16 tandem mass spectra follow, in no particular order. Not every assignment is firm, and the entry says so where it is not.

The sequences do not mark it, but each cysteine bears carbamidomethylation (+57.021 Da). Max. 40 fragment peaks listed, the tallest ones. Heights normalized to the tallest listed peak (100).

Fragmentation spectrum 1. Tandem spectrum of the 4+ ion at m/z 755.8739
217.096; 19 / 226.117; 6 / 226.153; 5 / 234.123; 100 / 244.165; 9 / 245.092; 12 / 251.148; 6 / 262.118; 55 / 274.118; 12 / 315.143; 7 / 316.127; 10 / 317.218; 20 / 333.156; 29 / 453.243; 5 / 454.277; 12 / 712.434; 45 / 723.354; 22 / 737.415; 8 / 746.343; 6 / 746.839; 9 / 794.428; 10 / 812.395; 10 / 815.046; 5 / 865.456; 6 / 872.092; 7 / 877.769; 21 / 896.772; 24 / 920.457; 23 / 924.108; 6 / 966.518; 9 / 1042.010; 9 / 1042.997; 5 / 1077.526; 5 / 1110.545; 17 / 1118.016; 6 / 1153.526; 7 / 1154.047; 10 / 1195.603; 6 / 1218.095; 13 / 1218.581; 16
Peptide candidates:
1. NFAGPVSQHNYRPGYHTQTAGPWHLGK, 0.99
Mods: none
Cleavages seen: 12 of 26
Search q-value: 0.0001
Measured neutral mass: 3019.466 Da
Assigned peaks:
217.096; 19 = unassigned / 226.117; 6 = AGP internal / 226.153; 5 = unassigned / 234.123; 100 = a2+ / 244.165; 9 = unassigned / 245.092; 12 = b2-NH3+ / 251.148; 6 = HL internal / 262.118; 55 = b2+ / 274.118; 12 = unassigned / 315.143; 7 = b3-H2O+ / 316.127; 10 = b3-NH3+ / 317.218; 20 = y3+ / 333.156; 29 = b3+ / 453.243; 5 = unassigned / 454.277; 12 = y4+ / 712.434; 45 = unassigned / 723.354; 22 = unassigned / 737.415; 8 = y6+ / 746.343; 6 = unassigned / 746.839; 9 = unassigned / 794.428; 10 = y7+ / 812.395; 10 = y21+++ / 815.046; 5 = unassigned / 865.456; 6 = y8+ / 872.092; 7 = unassigned / 877.769; 21 = y23+++ / 896.772; 24 = y24+++ / 920.457; 23 = y25+++ / 924.108; 6 = unassigned / 966.518; 9 = y9+ / 1042.010; 9 = y18++ / 1042.997; 5 = unassigned / 1077.526; 5 = unassigned / 1110.545; 17 = y19++ / 1118.016; 6 = unassigned / 1153.526; 7 = unassigned / 1154.047; 10 = unassigned / 1195.603; 6 = unassigned / 1218.095; 13 = y21++ / 1218.581; 16 = unassigned

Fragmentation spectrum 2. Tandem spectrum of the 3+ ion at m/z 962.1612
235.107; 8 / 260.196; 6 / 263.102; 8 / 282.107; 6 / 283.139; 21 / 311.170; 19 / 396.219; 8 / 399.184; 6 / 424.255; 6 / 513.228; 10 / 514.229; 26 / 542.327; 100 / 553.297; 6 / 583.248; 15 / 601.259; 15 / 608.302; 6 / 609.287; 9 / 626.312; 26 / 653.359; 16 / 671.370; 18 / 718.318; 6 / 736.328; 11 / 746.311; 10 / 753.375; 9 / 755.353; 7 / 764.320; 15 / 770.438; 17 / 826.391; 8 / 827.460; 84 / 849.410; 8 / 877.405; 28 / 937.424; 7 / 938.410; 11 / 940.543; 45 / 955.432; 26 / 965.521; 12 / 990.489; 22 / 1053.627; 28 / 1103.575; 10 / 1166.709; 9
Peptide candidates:
1. DSPVNIEAEPPFGDSYIIIGVEPGQLK, 0.99
Mods: none
Cleavages seen: 14 of 26
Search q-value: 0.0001
Measured neutral mass: 2883.462 Da
Assigned peaks:
235.107; 8 = unassigned / 260.196; 6 = y2+ / 263.102; 8 = unassigned / 282.107; 6 = b3-H2O+ / 283.139; 21 = PGQ internal / 311.170; 19 = PVN internal / 396.219; 8 = unassigned / 399.184; 6 = b4+ / 424.255; 6 = PVNI internal / 513.228; 10 = b5+ / 514.229; 26 = PPFGD internal / 542.327; 100 = y5+ / 553.297; 6 = PVNIE internal / 583.248; 15 = unassigned / 601.259; 15 = PPFGDS internal / 608.302; 6 = b6-H2O+ / 609.287; 9 = b6-NH3+ / 626.312; 26 = b6+ / 653.359; 16 = y6-H2O+ / 671.370; 18 = y6+ / 718.318; 6 = unassigned / 736.328; 11 = unassigned / 746.311; 10 = unassigned / 753.375; 9 = unassigned / 755.353; 7 = b7+ / 764.320; 15 = unassigned / 770.438; 17 = y7+ / 826.391; 8 = b8+ / 827.460; 84 = y8+ / 849.410; 8 = unassigned / 877.405; 28 = unassigned / 937.424; 7 = b9-H2O+ / 938.410; 11 = b9-NH3+ / 940.543; 45 = y9+ / 955.432; 26 = b9+ / 965.521; 12 = y18++ / 990.489; 22 = unassigned / 1053.627; 28 = y10+ / 1103.575; 10 = unassigned / 1166.709; 9 = y11+

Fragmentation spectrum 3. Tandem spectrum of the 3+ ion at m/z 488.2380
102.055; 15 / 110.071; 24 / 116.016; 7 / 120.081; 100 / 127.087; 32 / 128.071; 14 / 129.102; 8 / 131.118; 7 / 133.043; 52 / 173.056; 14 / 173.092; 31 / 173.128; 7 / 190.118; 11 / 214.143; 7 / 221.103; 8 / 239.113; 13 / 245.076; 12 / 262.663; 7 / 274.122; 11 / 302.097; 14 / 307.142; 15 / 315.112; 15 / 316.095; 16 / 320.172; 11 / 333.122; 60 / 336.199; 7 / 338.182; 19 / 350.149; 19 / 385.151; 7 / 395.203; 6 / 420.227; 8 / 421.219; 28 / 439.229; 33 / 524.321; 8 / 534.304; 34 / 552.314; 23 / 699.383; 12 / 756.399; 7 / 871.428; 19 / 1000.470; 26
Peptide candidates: unassigned
Measured neutral mass: 1461.692 Da

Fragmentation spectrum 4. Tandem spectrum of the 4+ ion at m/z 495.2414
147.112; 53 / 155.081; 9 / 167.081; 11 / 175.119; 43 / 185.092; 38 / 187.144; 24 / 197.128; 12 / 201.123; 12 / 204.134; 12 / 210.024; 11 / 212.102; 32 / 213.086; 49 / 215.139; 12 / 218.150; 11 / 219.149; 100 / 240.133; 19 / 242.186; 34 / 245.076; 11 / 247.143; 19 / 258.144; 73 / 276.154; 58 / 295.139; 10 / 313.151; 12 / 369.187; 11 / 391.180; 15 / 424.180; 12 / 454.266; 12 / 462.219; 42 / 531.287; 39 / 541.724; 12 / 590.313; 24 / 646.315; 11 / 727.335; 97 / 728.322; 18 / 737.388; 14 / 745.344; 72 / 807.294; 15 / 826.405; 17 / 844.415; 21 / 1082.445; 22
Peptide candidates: unknown
Measured neutral mass: 1976.936 Da

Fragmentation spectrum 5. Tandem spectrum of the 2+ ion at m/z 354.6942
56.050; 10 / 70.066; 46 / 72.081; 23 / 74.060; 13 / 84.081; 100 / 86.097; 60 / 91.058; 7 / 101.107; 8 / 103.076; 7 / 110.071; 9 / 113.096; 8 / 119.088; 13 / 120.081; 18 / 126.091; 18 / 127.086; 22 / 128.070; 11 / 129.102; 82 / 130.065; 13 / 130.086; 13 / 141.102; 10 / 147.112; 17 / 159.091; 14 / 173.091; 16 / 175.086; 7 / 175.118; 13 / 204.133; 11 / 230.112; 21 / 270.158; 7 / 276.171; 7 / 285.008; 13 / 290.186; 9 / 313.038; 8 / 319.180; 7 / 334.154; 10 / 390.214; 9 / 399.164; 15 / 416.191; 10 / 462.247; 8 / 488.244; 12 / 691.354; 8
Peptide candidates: no reliable match
Measured neutral mass: 707.374 Da

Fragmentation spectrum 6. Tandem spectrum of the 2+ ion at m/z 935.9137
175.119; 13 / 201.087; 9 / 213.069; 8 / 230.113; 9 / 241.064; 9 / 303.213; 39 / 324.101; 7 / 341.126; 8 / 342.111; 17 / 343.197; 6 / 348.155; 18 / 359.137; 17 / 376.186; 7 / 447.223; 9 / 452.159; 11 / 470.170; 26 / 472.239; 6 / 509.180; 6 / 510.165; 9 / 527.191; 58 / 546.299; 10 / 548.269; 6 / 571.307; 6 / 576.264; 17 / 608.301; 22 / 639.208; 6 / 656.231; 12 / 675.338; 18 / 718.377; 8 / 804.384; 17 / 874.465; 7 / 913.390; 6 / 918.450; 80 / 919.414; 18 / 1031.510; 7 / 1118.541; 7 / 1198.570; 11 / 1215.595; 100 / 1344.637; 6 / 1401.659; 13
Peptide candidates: not identified
Measured neutral mass: 1869.813 Da

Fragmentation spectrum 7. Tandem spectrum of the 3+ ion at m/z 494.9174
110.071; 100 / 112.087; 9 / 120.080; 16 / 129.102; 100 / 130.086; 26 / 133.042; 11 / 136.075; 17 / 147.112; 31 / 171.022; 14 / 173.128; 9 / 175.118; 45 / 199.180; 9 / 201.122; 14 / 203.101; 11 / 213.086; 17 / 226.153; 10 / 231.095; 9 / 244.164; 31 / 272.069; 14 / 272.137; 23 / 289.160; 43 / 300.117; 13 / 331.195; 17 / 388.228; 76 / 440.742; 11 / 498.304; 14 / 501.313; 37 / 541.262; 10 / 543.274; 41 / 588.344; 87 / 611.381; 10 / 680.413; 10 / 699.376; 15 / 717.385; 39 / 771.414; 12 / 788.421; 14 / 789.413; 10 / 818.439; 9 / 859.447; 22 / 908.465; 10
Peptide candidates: unidentified
Measured neutral mass: 1481.730 Da

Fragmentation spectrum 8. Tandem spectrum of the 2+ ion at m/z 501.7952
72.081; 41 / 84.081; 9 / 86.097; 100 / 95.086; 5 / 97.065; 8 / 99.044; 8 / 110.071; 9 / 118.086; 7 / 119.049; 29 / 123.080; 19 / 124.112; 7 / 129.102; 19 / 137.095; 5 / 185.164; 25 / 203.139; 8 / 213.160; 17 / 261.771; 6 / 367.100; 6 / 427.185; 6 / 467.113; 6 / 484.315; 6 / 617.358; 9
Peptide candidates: unknown
Measured neutral mass: 1001.576 Da

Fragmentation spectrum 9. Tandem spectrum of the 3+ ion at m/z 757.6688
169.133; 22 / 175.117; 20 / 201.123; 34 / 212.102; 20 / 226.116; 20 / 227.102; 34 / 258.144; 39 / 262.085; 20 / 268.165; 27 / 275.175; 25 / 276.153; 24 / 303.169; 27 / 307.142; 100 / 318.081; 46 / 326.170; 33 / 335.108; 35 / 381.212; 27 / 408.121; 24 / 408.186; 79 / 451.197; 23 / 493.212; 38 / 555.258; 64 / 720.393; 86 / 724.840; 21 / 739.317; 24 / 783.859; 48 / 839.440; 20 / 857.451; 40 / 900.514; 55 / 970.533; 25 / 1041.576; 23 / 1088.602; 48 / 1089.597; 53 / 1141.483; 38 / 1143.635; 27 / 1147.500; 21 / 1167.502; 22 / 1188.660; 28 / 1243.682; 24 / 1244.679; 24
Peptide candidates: unknown
Measured neutral mass: 2269.985 Da

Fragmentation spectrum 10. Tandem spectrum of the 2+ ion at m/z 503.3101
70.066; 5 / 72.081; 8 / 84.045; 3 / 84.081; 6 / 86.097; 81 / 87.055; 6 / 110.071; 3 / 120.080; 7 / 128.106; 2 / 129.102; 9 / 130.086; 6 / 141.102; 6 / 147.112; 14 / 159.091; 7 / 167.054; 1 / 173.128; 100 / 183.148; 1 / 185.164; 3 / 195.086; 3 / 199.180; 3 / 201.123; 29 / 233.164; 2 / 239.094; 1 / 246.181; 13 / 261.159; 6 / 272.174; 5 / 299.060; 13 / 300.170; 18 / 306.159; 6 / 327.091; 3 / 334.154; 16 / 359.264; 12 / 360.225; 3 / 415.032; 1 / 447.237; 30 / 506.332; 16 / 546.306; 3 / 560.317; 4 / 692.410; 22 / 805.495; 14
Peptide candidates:
1. SLIWFLVK, 0.98
Mods: none
Cleavages seen: 6 of 7
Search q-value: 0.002
Measured neutral mass: 1004.606 Da
Assigned peaks:
70.066; 5 = unassigned / 72.081; 8 = imm(V) / 84.045; 3 = unassigned / 84.081; 6 = imm(K-NH3) / 86.097; 81 = imm(L/I) / 87.055; 6 = unassigned / 110.071; 3 = unassigned / 120.080; 7 = imm(F) / 128.106; 2 = unassigned / 129.102; 9 = y1-H2O+ / 130.086; 6 = y1-NH3+ / 141.102; 6 = unassigned / 147.112; 14 = y1+ / 159.091; 7 = imm(W) / 167.054; 1 = unassigned / 173.128; 100 = a2+ / 183.148; 1 = unassigned / 185.164; 3 = unassigned / 195.086; 3 = unassigned / 199.180; 3 = unassigned / 201.123; 29 = b2+ / 233.164; 2 = FL-CO internal / 239.094; 1 = unassigned / 246.181; 13 = y2+ / 261.159; 6 = FL internal / 272.174; 5 = IW-CO internal / 299.060; 13 = unassigned / 300.170; 18 = IW internal / 306.159; 6 = WF-CO internal / 327.091; 3 = unassigned / 334.154; 16 = WF internal / 359.264; 12 = y3+ / 360.225; 3 = FLV internal / 415.032; 1 = unassigned / 447.237; 30 = IWF internal / 506.332; 16 = y4+ / 546.306; 3 = WFLV internal / 560.317; 4 = LIWF internal / 692.410; 22 = y5+ / 805.495; 14 = y6+

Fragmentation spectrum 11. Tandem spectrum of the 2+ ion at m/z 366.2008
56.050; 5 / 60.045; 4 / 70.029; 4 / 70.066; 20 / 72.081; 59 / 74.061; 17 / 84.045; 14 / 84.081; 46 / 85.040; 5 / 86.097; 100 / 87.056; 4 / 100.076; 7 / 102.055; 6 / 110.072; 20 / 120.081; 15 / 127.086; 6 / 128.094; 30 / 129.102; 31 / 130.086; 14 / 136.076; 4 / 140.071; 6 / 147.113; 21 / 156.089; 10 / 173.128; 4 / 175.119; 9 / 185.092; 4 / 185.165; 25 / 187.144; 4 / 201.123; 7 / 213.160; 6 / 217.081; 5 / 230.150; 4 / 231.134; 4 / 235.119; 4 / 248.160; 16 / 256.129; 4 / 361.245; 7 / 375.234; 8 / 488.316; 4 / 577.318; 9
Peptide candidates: no reliable match
Measured neutral mass: 730.387 Da

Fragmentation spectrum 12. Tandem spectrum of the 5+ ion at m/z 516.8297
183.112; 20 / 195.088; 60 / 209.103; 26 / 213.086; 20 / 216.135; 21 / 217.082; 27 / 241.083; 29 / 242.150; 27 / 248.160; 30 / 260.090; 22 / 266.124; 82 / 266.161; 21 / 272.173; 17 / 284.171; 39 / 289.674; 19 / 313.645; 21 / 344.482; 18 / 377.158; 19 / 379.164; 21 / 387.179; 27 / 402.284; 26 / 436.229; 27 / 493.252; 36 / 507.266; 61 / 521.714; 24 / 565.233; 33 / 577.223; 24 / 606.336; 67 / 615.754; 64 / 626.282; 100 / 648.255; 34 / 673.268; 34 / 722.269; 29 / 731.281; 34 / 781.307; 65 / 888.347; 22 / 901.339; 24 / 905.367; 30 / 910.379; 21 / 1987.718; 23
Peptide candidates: none found
Measured neutral mass: 2579.112 Da

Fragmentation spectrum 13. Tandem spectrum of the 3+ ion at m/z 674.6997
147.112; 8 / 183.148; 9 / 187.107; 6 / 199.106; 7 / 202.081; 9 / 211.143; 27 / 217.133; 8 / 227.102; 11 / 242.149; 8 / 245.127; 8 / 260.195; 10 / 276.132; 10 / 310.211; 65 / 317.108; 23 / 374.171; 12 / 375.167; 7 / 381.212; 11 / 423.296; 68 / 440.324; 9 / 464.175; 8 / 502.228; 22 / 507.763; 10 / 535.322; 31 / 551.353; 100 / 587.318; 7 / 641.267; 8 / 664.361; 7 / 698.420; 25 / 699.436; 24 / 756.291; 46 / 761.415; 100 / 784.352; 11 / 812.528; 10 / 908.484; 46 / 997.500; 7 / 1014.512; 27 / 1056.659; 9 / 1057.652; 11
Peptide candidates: unknown
Measured neutral mass: 2021.077 Da

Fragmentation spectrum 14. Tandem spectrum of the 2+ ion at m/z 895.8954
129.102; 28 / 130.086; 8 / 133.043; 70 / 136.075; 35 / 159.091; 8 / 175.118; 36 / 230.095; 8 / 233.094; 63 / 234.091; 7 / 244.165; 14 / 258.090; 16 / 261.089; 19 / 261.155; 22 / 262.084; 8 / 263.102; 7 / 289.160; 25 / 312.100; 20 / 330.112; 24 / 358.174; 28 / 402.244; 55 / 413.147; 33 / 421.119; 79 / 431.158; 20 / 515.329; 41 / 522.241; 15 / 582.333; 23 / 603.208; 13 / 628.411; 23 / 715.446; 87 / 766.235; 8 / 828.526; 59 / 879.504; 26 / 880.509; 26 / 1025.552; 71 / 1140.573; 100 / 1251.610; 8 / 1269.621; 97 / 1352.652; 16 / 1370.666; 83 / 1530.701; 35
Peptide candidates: unknown
Measured neutral mass: 1789.776 Da

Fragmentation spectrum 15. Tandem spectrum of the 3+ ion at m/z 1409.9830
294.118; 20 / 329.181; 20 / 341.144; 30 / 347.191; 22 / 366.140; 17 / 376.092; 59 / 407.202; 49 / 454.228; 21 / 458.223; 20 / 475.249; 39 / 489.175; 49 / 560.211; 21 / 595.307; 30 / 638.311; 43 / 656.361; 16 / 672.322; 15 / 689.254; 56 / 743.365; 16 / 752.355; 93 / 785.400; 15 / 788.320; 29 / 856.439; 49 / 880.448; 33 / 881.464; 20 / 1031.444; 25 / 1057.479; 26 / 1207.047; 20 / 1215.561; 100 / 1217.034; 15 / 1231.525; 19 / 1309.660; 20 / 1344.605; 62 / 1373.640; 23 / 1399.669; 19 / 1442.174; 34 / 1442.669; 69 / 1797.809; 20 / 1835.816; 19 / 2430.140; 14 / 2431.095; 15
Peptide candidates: unknown
Measured neutral mass: 4226.927 Da

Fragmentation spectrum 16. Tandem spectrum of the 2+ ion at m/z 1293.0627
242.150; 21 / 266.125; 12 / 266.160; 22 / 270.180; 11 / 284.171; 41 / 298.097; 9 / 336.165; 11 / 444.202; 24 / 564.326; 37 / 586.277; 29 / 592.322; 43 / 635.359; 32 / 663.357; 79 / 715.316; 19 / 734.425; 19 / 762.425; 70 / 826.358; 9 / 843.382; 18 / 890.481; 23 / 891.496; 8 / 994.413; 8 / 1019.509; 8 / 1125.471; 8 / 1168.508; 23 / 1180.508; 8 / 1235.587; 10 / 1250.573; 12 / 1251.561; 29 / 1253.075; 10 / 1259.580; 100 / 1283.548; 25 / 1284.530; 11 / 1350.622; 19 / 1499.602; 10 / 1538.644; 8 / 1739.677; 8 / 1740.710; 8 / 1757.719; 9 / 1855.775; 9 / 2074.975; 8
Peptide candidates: no peptide assigned
Measured neutral mass: 2584.111 Da

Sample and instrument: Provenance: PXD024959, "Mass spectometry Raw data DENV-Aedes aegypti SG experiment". The study covers Aedes aegypti and Dengue virus. Proteins were proteolysed with trypsin.